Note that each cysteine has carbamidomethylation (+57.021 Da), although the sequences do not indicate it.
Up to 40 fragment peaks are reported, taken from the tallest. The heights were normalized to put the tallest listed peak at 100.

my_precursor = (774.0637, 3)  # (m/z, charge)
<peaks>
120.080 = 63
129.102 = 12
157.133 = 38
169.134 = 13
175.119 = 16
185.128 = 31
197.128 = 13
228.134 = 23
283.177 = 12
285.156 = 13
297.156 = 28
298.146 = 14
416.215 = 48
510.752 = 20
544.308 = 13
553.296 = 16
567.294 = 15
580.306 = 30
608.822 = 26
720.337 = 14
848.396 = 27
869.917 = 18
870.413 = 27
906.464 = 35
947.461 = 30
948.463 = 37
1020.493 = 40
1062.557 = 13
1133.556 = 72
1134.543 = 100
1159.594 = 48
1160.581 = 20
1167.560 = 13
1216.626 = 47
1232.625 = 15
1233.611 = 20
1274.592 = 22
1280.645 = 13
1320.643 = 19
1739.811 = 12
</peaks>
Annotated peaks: y_1 +R = 175.119; y_10 = 1274.592; y_14^2 = 869.917; b_2 +VQ = 228.134; b_3 +G = 285.156; b_17^2 = 948.463; imm(F) = 120.080; y_14^2 iso1 = 870.413
Proposed sequence: VQGVVVPMVHN(deam)GYGFFYHIR
Confidence: 0.35
Observed mass: 2319.169 Da

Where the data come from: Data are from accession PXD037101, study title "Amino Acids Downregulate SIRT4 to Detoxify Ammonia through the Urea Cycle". Sample organism: Mus musculus. Conditions of this sample: material: liver; extract: carbamyl-lysine peptide immunoenrichment. Protease used: trypsin. Instrument used: Orbitrap Fusion Lumos. Fragmentation used: HCD.